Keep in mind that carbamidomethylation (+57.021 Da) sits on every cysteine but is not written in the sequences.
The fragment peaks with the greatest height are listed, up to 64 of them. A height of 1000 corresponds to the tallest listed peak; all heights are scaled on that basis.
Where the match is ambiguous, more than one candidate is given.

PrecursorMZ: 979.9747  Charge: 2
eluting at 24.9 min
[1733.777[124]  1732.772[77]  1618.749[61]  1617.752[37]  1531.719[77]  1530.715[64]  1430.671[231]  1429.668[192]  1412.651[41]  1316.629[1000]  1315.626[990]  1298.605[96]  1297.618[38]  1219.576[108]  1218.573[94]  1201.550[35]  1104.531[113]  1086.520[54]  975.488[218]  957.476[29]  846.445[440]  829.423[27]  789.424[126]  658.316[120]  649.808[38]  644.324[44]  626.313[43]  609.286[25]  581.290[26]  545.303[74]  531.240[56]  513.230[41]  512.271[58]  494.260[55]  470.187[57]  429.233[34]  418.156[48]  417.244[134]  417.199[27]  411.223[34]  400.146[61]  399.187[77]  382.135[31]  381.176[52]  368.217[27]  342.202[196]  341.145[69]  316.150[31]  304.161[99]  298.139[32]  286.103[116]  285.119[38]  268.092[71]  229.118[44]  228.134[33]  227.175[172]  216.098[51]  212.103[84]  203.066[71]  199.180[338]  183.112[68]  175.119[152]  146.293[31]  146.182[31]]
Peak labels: {"175.119": "y1+", "199.180": "a2+", "203.066": "internal-DS", "212.103": "internal-NP", "216.098": "internal-TN", "227.175": "b2+", "229.118": "internal-ID", "298.139": "internal-IDS-H2O", "304.161": "y2+", "316.150": "internal-IDS", "341.145": "internal-PNE", "342.202": "b3+", "411.223": "b4-H2O+", "417.199": "internal-IDST", "417.244": "y3+", "418.156": "internal-DSTN", "429.233": "b4+", "470.187": "internal-PNEE", "512.271": "b5-H2O+", "545.303": "y4+", "626.313": "b6-H2O+", "644.324": "b6+", "649.808": "y11-NH3++", "658.316": "y11++", "789.424": "y6+", "829.423": "y7-NH3+", "846.445": "y7+", "957.476": "y8-H2O+", "975.488": "y8+", "1086.520": "y9-H2O+", "1104.531": "y9+", "1201.550": "y10-NH3+", "1218.573": "y10+", "1219.576": "y10+ 13C", "1297.618": "y11-H2O+", "1298.605": "y11-NH3+", "1315.626": "y11+", "1316.629": "y11+ 13C", "1412.651": "y12-NH3+", "1429.668": "y12+", "1430.671": "y12+ 13C", "1530.715": "y13+", "1531.719": "y13+ 13C", "1617.752": "y14+", "1618.749": "y14+ 13C", "1732.772": "y15+", "1733.777": "y15+ 13C"}
Peptide: LIDSTNPNEEGPFQLER 0.99
Modifications: none
Formula: C84H131N23O31
Precursor mass error: -1.7 ppm
Protein: Probable butyrate kinase (buk, B5Y8N0)
Protein positions: 206-222
Organism: Coprothermobacter proteolyticus
Precursor neutral mass: 1957.935 Da

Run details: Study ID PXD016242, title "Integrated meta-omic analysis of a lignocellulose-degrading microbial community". Conditions of this sample: organism: SEM1b microbial consortium (Ruminiclostridium thermocellum, Coprothermobacter proteolyticus, Methanothermobacter thermautotrophicus and others); material: cells from culture; medium: spruce cellulose medium; time: 18 h. Peptides were generated by digestion with trypsin. Acquired on Q Exactive with HCD.